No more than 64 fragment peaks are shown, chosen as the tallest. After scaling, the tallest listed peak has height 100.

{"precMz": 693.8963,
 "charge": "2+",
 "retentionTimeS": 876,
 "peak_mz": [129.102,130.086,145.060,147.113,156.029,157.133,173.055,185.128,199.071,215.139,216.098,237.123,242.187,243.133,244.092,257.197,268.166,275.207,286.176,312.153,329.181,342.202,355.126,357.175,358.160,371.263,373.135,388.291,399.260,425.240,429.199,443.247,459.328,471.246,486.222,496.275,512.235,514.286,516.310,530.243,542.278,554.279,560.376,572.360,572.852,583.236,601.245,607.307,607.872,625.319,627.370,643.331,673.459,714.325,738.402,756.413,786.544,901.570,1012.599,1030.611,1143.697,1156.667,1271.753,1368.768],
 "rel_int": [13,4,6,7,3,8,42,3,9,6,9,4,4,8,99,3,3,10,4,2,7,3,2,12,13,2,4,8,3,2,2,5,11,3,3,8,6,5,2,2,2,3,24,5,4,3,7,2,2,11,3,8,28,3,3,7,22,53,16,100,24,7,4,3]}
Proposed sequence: DGAIEDIITALKK
Match confidence: 99%
Molecular formula: C61H107N15O21 | Share of listed intensity explained: 85% | Bonds covered: 12 of 12 | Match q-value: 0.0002 | Precursor neutral mass: 1385.778 Da | Residues the ladder does not order: none
Identified fragments: y9 at 1030.611; b3 at 244.092; y8 at 901.570; b2 at 173.055; y6 at 673.459; y5 at 560.376; y10 at 1143.697; y7 at 786.544; y9-H2O at 1012.599; internal IED at 358.160; y1-H2O at 129.102; b4 at 357.175; y4 at 459.328; y2 at 275.207; a3 at 216.098; y3 at 388.291; internal IE at 243.133; internal AI-CO at 157.133; b6 at 601.245; y1 at 147.113; a4 at 329.181; internal IT at 215.139; a2 at 145.060; internal DIIT at 443.247; internal ITA at 286.176; y12 at 1271.753; internal LK at 242.187; y1-NH3 at 130.086; b7 at 714.325; internal IEDI at 471.246; internal AI at 185.128; internal IITA at 399.260; b5 at 486.222; b6-H2O at 583.236; internal ITA-H2O at 268.166; y12-H2O^2 at 627.370; y2-H2O at 257.197; internal DII at 342.202; y11^2 at 607.872; internal AIED at 429.199; y3-NH3 at 371.263

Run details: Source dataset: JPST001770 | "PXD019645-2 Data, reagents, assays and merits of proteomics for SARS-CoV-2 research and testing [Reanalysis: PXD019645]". For digestion, trypsin was used. The mass spectrometer used for acquisition was Orbitrap Fusion Lumos.